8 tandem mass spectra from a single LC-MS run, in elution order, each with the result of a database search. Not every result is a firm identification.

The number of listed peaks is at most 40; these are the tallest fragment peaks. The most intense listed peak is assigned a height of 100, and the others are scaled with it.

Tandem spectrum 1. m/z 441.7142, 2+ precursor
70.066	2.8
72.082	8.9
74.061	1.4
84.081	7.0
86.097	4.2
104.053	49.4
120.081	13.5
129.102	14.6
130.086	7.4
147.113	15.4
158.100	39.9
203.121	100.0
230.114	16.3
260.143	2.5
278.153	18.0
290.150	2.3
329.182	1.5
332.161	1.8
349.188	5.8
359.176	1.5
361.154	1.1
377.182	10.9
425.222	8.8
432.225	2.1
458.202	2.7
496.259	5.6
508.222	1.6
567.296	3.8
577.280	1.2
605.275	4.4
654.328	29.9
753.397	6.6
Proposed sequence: not identified

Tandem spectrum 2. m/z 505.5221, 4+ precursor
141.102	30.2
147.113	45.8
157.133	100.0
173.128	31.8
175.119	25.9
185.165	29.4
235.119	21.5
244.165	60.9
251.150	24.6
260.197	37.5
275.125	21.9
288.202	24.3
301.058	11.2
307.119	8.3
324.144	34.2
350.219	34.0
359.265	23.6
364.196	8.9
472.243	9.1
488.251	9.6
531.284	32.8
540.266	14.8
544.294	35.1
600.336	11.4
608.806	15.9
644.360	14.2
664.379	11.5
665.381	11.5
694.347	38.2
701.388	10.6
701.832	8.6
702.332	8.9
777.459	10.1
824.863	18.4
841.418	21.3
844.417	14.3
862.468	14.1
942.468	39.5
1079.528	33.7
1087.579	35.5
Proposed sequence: VIHLSNLPHSGYS[Dehydrated]DSAVLK
Chance of being right: 10%
Competing matches: VIHLSNLPHSGYSD[Dehydrated]SAVLK - 10%; VIHLSNLPHSGYSDS[Dehydrated]AVLK - 10%; VIHLSNLPHS[Dehydrated]GYSDSAVLK - 5%
Annotated peaks, assuming the first: 147.113 -> y1+ | 260.197 -> y2+ | 359.265 -> y3+ | 701.388 -> y7+ | 350.219 -> b3+ | 664.379 -> b6+ | 777.459 -> b7+ | 185.165 -> a2+

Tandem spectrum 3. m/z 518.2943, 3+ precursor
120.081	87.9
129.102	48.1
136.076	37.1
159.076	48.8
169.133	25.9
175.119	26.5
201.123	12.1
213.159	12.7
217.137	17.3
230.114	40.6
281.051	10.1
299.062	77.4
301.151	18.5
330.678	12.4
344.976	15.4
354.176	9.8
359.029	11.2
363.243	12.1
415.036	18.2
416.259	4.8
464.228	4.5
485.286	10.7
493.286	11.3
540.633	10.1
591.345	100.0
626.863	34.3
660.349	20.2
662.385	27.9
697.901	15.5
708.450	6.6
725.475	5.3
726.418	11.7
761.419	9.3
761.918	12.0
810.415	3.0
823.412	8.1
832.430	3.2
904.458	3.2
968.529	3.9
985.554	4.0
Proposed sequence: TGAAAPVMEPILR[Methyl]GR
Chance of being right: 80%
Annotated peaks: 175.119 -> y1+ | 725.475 -> y6+ | 363.243 -> y6++ | 985.554 -> y8+ | 493.286 -> y8++ | 591.345 -> y10++ | 626.863 -> y11++ | 662.385 -> y12++ | 697.901 -> y13++ | 726.418 -> y14++ | 159.076 -> b2+ | 230.114 -> b3+ | 301.151 -> b4+ | 708.450 -> y6-NH3+ | 968.529 -> y8-NH3+ | 354.176 -> b5-H2O+

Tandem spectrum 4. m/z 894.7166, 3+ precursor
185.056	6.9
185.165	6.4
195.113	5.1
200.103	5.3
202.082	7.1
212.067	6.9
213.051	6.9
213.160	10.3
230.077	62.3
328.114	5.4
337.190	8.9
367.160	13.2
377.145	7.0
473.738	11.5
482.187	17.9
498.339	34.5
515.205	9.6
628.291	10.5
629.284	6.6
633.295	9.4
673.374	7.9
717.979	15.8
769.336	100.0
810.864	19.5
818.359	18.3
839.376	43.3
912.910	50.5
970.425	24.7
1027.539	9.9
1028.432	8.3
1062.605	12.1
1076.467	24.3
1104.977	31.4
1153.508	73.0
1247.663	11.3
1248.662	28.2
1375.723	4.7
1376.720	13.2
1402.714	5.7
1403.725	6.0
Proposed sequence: DNFPGPDDFGPEEGFDASDEAAR[Methyl]GR
Chance of being right: 25%
Competing matches: DNFPGPDDFGPEEGFDASDE[Methyl]AARGR - 10%
Annotated peaks, assuming the first: 673.374 -> y6+ | 337.190 -> y6++ | 473.738 -> y9++ | 633.295 -> y12++ | 810.864 -> y15++ | 839.376 -> y16++ | 912.910 -> y17++ | 970.425 -> y18++ | 1076.467 -> y20++ | 1104.977 -> y21++ | 1153.508 -> y22++ | 769.336 -> y22+++ | 818.359 -> y23+++ | 230.077 -> b2+ | 377.145 -> b3+ | 212.067 -> b2-H2O+ | 213.051 -> b2-NH3+ | 202.082 -> a2+ | 328.114 -> int(PDD) | 367.160 -> int(PGPD) | 482.187 -> int(PGPDD)

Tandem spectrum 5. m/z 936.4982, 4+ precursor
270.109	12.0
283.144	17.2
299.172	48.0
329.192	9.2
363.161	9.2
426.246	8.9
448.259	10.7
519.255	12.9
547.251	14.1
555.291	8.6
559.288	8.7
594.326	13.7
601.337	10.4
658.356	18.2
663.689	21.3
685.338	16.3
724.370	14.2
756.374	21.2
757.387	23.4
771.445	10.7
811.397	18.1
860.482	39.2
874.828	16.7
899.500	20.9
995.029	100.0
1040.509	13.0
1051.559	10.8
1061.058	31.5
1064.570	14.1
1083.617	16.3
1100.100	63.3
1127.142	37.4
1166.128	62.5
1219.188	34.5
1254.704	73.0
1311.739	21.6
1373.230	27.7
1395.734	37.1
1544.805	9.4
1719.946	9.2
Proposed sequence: VAAVGPYIQVPSTGGFPLPGDPVKPQSLTIASSAAHGR
Chance of being right: 90%
Annotated peaks: 685.338 -> y7+ | 756.374 -> y8+ | 1395.734 -> y14+ | 1719.946 -> y17+ | 860.482 -> y17++ | 995.029 -> y20++ | 663.689 -> y20+++ | 1100.100 -> y22++ | 1373.230 -> y28++ | 658.356 -> b7+ | 771.445 -> b8+ | 899.500 -> b9+ | 1544.805 -> b16+ | 1166.128 -> b24-NH3++ | 270.109 -> int(PGD) | 299.172 -> int(AAVG) | 547.251 -> int(PSTGGF) | 594.326 -> int(PGDPVK) | 601.337 -> int(PYIQV)

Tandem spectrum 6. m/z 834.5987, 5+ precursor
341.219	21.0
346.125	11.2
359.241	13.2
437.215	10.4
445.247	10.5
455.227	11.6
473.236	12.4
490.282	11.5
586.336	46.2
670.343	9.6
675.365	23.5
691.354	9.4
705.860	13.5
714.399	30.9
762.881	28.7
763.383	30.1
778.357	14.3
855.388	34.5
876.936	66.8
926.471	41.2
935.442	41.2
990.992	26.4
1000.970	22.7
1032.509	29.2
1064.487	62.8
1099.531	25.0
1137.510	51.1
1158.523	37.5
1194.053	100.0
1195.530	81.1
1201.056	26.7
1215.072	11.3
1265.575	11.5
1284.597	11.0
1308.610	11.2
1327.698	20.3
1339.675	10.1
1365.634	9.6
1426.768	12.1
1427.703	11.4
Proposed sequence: DYYSRKEEQEVQATLESEEVDLNAGLHGNWTLENAK as its M+3 isotope
Chance of being right: 90%
Annotated peaks: 675.365 -> y6+ | 1032.509 -> y9+ | 1339.675 -> y12+ | 670.343 -> y12++ | 705.860 -> y13++ | 762.881 -> y14++ | 876.936 -> y16++ | 926.471 -> y17++ | 990.992 -> y18++ | 778.357 -> b12++ | 1064.487 -> b28+++ | 855.388 -> b14-H2O++ | 346.125 -> int(ESE) | 763.383 -> y14++ isotope

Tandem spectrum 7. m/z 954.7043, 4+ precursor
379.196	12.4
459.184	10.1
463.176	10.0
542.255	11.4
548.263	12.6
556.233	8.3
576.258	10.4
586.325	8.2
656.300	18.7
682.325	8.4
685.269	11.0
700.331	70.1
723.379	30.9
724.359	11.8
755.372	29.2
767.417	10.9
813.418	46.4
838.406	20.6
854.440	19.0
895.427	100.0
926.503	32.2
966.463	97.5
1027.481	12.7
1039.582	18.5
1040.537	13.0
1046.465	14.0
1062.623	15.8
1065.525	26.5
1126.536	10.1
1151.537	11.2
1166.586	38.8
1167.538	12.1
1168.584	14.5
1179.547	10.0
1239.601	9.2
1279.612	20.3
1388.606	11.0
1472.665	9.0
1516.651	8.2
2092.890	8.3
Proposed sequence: AFEDLETDDFTTATGHINLPENSQELLLGTYMTK as its M+1 isotope
Chance of being right: 75%
Competing matches: AFEDLETDDFTTATGHINLPEN[Deamidated]SQELLLGTYMTK - 10%
Annotated peaks, assuming the first: 379.196 -> y3+ | 542.255 -> y4+ | 700.331 -> y6+ | 813.418 -> y7+ | 926.503 -> y8+ | 1039.582 -> y9+ | 463.176 -> b4+ | 576.258 -> b5+ | 1046.465 -> b19++ | 1388.606 -> b25++ | 682.325 -> y6-H2O+ | 548.263 -> a5+ | 556.233 -> int(PENSQ) | 685.269 -> int(PENSQE)

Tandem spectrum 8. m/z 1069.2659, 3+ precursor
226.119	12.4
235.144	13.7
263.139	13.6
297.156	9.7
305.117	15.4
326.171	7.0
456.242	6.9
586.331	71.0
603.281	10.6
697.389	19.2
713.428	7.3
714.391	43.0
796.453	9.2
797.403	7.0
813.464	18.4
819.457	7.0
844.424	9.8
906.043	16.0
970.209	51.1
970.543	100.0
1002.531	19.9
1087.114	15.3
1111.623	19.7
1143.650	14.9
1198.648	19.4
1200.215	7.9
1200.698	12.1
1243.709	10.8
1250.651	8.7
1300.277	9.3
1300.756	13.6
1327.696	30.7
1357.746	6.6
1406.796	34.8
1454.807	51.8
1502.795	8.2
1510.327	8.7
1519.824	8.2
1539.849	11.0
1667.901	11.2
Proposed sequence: APQPPDLSLLAYEPLGPALLLAPAPAPAERR as its M+1 isotope
Chance of being right: 90%
Annotated peaks: 796.453 -> y7+ | 1087.114 -> y21++ | 1143.650 -> y22++ | 1200.215 -> y23++ | 1243.709 -> y24++ | 1300.277 -> y25++ | 1357.746 -> y26++ | 1454.807 -> y28++ | 970.209 -> y28+++ | 297.156 -> b3+ | 1510.327 -> y29-NH3++ | 970.543 -> y28+++ isotope

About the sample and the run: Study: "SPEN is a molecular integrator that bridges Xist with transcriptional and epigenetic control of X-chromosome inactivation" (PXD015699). The origin of the sample is Mus musculus. The sample: material: nuclear extract; extract: GFP-trap immunoprecipitate. Protease for the digest: trypsin. Run on Q Exactive HF-X, fragmented with HCD.